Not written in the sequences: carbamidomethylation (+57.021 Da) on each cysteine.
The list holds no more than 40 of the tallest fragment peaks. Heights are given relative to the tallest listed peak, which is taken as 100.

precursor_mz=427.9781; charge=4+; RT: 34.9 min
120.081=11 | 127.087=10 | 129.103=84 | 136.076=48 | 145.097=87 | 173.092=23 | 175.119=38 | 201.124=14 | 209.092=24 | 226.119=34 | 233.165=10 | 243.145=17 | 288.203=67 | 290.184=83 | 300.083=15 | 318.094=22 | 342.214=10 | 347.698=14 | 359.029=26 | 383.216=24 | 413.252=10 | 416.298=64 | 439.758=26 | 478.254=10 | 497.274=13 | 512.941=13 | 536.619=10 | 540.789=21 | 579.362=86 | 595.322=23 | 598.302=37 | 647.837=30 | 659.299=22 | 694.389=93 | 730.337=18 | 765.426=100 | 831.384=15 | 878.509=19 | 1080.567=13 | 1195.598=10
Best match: TANKVDSDLADYKLR
Probability correct: 0.99
Close rivals: nothing close
Mods: none | Protein: Phosphatidylinositol polyphosphate 5-phosphatase type IV (INPP5E, Q9NRR6) | Protein positions: 208-222 | Neutral mass: 1707.883 Da | Residues whose order the peaks leave open: N3-K4
Matched peaks:
136.076  imm Y
145.097  a2
173.092  b2
175.119  y1
243.145  internal NK
288.203  y2
290.184  y4++
300.083  internal DSD-H2O
318.094  internal DSD
342.214  internal NKV
347.698  y5++
383.216  y6++
413.252  internal ANKV
416.298  y3
439.758  y7++
497.274  y8++
512.941  y13+++
536.619  y14+++
540.789  y9++
579.362  y4
598.302  y10++
647.837  y11++
694.389  y5
765.426  y6
831.384  b8
878.509  y7
1080.567  y9
1195.598  y10

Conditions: Organism of origin: Homo sapiens. The digesting enzyme was trypsin. These are HCD spectra.